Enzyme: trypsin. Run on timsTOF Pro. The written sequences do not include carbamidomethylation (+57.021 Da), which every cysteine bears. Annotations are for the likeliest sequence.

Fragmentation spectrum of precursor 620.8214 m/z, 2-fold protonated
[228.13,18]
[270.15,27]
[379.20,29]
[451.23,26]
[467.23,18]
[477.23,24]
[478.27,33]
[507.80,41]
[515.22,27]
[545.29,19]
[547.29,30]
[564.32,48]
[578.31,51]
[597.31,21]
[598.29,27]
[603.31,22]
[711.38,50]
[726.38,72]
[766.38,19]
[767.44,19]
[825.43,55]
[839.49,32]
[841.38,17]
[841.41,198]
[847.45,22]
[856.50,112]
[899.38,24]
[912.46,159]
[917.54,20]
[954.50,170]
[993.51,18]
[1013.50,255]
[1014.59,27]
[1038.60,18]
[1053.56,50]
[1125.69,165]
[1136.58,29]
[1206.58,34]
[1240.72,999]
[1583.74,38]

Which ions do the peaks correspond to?
451.23,y3
564.32,y4
711.38,y5
825.43,y6
912.46,y7
1013.50,y8
547.29,y4-NH3

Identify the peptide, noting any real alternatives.
NLTSNFLEFR
Confidence: secure, 99%
Alternatives: nothing close

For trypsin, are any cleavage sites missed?
Count: 0.